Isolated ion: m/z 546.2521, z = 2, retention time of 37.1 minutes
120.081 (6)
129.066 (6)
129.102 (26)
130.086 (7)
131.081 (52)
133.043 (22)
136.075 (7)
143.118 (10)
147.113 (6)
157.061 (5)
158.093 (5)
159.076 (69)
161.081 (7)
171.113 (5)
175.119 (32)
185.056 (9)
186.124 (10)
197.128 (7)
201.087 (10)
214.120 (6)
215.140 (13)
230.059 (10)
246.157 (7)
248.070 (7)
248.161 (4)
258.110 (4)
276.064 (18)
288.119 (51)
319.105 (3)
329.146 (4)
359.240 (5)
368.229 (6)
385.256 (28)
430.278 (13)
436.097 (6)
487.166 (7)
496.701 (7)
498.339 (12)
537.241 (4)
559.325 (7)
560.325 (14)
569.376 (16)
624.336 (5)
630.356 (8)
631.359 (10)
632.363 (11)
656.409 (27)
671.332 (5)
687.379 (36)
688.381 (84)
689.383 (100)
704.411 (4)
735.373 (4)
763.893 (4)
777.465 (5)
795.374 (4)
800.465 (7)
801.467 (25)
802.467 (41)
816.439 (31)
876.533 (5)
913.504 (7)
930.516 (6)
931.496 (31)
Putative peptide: C(cam)DC(cam)SALPLR (prob. 99%)
Mods: carbamidomethylation on C1 and carbamidomethylation on C3 | Molecular formula: C43H74N14O15S2 | Calculated monoisotopic mass: 1090.4900 Da | Precursor error: -0.3 ppm | Explained intensity: 21% | Bonds covered: 6 of 8 | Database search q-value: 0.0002
Fragment assignments:
a_1: 133.04
y_1-NH3: 158.09
y_1: 175.12
a_2: 248.07
b_2: 276.06
int C(cam)SA: 319.11
y_3-NH3: 368.23
y_3: 385.26
b_3: 436.10
y_4: 498.34
y_5: 569.38
y_6: 656.41
y_7: 816.44

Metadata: Source organism: Dicentrarchus labrax. Sample details: material: blood serum. The enzyme used for digestion was trypsin. Spectra from Orbitrap Exploris 480.